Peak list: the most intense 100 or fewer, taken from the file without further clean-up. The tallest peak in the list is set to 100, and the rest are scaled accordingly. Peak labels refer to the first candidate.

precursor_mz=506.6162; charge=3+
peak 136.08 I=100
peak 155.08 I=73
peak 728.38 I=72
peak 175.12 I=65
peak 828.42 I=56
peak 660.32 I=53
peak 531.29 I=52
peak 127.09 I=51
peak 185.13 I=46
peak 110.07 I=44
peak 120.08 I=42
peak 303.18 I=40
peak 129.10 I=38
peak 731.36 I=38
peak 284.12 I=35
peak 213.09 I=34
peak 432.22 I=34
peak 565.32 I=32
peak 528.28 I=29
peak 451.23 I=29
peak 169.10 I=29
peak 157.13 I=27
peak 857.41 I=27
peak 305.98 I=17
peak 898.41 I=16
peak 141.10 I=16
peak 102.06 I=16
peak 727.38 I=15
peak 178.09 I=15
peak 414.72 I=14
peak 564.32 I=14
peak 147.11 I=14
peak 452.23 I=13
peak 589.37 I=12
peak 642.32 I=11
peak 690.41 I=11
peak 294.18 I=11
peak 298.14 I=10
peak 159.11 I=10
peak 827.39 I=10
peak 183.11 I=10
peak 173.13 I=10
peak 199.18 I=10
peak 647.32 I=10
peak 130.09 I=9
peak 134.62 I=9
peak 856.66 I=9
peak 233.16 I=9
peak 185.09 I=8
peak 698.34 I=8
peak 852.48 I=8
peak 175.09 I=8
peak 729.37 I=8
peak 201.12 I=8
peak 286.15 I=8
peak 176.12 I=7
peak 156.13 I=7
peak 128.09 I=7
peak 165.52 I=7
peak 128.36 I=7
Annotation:
mz,ion
175.12,y1 +R
303.18,y2 +Q
432.22,y3 +E
531.29,y4 +V
660.32,y5 +E
731.36,y6 +A
828.42,y7 +P
414.72,y7(2+)
589.37,b5
690.41,b6 +T
286.15,y2-NH3
642.32,y5-H2O
298.14,int PAE
102.06,imm E
120.08,imm F
176.12,y1+i
Putative peptide: KLFSLTPAEVEQR - 0.99
Mods: none; Precursor error: +1.2 ppm; Share of listed intensity explained: 33%; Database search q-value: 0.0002; Species: Homo sapiens; Stretches of unproven order: K1-L5

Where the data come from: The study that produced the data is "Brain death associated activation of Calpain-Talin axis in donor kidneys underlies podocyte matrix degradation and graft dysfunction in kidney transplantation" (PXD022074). Source species: Homo sapiens. Conditions of this sample: run type: fraction series; material: kidney cortex biopsy, pooled; fraction: gel slice 13. Digestion was done with trypsin. The data come from Q Exactive HF.